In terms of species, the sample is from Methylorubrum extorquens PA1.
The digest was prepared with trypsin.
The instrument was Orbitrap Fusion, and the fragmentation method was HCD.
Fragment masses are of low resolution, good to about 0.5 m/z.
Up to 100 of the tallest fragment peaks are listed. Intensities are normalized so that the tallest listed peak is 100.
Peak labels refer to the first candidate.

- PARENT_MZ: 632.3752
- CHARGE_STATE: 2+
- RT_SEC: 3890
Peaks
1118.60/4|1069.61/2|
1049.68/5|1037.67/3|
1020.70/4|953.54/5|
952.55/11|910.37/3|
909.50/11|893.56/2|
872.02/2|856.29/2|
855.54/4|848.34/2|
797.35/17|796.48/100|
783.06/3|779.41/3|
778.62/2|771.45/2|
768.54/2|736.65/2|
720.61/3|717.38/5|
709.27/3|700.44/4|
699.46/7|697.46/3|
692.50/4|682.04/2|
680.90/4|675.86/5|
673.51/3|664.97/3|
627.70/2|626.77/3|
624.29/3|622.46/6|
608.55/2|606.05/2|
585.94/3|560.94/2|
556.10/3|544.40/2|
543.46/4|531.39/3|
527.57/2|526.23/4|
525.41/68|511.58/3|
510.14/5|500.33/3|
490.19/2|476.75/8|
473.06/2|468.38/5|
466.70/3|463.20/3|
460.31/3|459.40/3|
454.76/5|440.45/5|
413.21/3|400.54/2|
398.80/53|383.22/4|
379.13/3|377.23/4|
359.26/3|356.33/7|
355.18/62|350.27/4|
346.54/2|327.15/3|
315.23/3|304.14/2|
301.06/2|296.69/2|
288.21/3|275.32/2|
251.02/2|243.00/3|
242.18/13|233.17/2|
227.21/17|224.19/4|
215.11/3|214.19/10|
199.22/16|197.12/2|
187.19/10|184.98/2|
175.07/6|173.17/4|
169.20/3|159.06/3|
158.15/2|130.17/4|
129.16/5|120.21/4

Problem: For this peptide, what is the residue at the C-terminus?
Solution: Arginine (R).

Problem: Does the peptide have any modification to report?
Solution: No modifications to list.

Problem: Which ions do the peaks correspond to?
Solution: y1 +R (175.07) | y4 +IQD (531.39) | y6 +PA (699.46) | y7 +P (796.48) | y7²⁺ (398.80) | y8 +L (909.50) | y9 +Q (1037.67) | b2 +LL (227.21) | b3 +Q (355.18) | b4 +L (468.38) | y1-NH3 (158.15) | y7-NH3 (779.41) | a2 (199.22) | b3 iso1 (356.33) | y6 iso1 (700.44) | y7 iso1 (797.35) | y8 iso1 (910.37)

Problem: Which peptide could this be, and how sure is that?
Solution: LLQLPPAIQDR 99%

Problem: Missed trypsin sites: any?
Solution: No, none.

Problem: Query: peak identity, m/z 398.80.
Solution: That's y7²⁺ at m/z 398.80, in other words the last 7 residues (PPAIQDR), charge 2+.

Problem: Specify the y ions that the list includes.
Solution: y1, y4, y6, y7, y8 and y9.